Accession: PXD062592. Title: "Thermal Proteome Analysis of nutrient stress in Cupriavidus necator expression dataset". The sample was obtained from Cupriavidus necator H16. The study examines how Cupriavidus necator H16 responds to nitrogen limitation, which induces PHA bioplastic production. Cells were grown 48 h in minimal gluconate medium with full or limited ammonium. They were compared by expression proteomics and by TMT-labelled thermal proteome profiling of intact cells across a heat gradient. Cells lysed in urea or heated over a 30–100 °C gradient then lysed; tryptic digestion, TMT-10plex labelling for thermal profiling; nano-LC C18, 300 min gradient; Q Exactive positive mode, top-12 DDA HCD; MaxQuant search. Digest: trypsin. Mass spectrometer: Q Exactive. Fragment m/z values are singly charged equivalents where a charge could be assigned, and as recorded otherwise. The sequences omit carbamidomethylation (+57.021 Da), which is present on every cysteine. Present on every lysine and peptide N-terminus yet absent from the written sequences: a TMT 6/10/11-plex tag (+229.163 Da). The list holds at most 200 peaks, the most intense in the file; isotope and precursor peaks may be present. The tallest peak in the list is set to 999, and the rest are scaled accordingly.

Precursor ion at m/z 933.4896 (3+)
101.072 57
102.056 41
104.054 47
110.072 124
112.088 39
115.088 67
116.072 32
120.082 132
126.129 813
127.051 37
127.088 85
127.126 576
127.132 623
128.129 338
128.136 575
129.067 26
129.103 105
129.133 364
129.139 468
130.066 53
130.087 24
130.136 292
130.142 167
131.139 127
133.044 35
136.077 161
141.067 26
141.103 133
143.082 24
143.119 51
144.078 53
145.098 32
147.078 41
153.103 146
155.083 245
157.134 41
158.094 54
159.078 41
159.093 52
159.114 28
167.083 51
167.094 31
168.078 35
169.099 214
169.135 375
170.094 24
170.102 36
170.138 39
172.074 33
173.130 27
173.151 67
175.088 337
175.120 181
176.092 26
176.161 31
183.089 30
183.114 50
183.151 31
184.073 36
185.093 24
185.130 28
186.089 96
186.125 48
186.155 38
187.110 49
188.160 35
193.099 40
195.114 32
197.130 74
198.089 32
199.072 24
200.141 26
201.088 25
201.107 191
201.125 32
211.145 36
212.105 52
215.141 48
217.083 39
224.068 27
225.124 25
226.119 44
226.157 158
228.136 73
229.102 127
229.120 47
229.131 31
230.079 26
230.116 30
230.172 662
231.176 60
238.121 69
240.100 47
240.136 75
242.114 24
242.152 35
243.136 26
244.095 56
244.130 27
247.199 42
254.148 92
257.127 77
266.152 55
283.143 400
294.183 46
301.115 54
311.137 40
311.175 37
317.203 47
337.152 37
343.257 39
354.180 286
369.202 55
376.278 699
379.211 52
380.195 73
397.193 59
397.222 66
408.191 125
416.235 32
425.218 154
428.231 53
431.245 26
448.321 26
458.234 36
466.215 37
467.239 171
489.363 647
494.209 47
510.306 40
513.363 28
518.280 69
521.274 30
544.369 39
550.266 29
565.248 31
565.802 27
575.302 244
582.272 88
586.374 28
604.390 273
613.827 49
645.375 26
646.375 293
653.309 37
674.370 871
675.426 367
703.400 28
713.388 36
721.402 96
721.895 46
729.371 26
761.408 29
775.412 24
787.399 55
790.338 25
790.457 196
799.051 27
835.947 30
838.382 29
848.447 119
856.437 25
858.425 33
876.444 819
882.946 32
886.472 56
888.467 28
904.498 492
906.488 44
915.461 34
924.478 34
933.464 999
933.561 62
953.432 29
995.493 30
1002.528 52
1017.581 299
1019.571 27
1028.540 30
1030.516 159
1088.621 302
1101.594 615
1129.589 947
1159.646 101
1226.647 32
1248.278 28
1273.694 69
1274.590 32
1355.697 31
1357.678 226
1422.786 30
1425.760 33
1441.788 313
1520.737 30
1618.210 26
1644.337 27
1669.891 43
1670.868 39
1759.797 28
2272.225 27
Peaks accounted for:
* 376.278 = y1
* 489.363 = y2
* 604.390 = y3
* 675.426 = y4
* 790.457 = y5
* 904.498 = y6
* 1017.581 = y7
* 1088.621 = y8
* 1159.646 = y9
* 1273.694 = y10
* 1441.788 = y12
* 721.402 = y12++
* 1669.891 = y14
* 317.203 = b1
* 431.245 = b3
* 518.280 = b4
* 575.302 = b5
* 674.370 = b6
* 876.444 = b7
* 1030.516 = b9
* 1129.589 = b10
* 1226.647 = b11
* 1357.678 = b12
* 586.374 = y3-H2O
* 294.183 = y3-NH3++
* 915.461 = b8-H2O
* 646.375 = a6
* 848.447 = a7
* 1002.528 = a9
* 1101.594 = a10
* 115.088 = internal-AA-CO
* 127.088 = internal-GP-CO
* 141.103 = internal-PA-CO
* 143.082 = internal-AA
* 155.083 = internal-GP
* 157.134 = internal-AL-CO
* 158.094 = internal-AN-CO
* 169.099 = internal-PA
* 169.135 = internal-PV-CO
* 185.130 = internal-AL
* 186.089 = internal-AN
* 197.130 = internal-PV
* 200.141 = internal-LN-CO
* 201.107 = internal-PM-CO
* 201.125 = internal-DL-CO
* 226.119 = internal-SGV-H2O
* 228.136 = internal-LN
* 229.102 = internal-PM
* 229.120 = internal-DL
* 230.079 = internal-ND
* 244.130 = internal-SGV
* 257.127 = internal-ANA
* 283.143 = internal-PAN
* 301.115 = internal-NDA
* 354.180 = internal-PANA
* 397.193 = internal-PMPA
* 425.218 = internal-PANAA
* 582.272 = internal-PMPANA
* 104.054 = immonium M
* 159.093 = immonium W
* 230.172 = cleaved tag
* 126.129 = reporter ion
* 127.126 = reporter ion
* 127.132 = reporter ion
* 128.129 = reporter ion
* 128.136 = reporter ion
* 129.133 = reporter ion
* 129.139 = reporter ion
* 130.136 = reporter ion
* 130.142 = reporter ion
* 131.139 = reporter ion
* 170.102 = internal-PA isotope
* 170.138 = internal-PV-CO isotope
* 231.176 = cleaved tag isotope
Possible sequences:
1) SGGSGVW(ox)GPVPMPANAALNDADLK - 99%
PTMs: oxidation on W7
Source protein: C-type cytochrome (H16_A3570, Q0K5U3)
Position in protein: 72-95
Organism: Cupriavidus necator
Precursor neutral mass: 2797.447 Da